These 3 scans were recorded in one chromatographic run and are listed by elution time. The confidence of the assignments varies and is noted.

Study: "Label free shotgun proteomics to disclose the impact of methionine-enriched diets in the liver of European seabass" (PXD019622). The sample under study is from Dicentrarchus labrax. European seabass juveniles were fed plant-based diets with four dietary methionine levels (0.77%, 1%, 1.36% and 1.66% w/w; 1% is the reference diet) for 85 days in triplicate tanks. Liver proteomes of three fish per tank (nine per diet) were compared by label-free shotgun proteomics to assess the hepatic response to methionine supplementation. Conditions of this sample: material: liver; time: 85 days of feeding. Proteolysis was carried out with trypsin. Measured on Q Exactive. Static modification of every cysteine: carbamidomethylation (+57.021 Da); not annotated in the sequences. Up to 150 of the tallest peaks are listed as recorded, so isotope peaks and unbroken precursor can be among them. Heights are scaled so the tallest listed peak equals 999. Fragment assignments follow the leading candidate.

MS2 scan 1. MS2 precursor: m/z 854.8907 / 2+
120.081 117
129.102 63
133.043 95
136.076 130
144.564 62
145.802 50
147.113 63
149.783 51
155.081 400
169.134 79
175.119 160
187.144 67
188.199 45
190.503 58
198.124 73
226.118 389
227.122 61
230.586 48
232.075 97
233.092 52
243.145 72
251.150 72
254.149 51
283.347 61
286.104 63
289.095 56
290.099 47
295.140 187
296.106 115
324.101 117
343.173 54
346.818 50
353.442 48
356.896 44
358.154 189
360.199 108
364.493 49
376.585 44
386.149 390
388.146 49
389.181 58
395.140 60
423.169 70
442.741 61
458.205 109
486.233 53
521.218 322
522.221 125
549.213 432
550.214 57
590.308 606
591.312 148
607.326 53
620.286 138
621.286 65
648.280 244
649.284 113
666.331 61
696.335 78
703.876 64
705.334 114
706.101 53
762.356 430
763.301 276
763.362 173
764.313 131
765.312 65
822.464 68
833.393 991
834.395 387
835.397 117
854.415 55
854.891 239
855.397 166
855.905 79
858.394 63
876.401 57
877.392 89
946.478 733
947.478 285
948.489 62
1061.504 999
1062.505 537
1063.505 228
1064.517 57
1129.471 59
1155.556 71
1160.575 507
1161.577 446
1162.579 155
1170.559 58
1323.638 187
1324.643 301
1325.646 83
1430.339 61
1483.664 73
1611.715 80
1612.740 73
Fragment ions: none
Best hit: no confident match

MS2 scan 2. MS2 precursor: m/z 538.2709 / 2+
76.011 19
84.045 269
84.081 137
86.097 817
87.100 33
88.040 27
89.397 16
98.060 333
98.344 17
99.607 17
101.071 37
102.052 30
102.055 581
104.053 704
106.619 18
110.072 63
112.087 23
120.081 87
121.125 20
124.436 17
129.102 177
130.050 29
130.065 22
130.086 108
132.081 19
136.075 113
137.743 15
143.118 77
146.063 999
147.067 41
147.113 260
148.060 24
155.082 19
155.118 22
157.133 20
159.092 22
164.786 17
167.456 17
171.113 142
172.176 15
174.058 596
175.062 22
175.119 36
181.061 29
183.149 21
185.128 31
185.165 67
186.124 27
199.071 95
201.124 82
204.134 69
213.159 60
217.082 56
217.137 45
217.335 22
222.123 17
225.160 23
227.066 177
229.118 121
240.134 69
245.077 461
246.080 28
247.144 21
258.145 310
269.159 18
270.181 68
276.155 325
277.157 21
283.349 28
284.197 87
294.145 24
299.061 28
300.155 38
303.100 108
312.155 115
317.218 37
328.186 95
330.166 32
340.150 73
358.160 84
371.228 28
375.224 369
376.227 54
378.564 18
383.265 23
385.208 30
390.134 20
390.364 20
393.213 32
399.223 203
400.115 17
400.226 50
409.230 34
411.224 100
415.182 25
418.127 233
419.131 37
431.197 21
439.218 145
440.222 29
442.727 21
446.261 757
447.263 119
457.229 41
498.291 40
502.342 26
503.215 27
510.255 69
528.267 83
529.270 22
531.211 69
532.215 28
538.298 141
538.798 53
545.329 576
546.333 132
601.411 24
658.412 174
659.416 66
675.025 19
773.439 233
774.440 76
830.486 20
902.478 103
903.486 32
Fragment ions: none
Best hit: no peptide assigned

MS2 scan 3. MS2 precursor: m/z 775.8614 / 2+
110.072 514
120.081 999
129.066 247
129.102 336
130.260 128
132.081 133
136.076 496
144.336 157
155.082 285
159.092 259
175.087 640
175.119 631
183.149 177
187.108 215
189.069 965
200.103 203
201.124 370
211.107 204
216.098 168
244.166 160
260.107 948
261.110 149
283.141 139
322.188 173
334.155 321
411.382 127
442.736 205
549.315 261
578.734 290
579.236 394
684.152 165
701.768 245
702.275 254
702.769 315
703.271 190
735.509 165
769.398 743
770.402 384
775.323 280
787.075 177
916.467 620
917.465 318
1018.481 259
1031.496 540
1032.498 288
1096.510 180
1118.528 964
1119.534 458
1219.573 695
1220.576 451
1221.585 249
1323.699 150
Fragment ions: none
Best hit: none found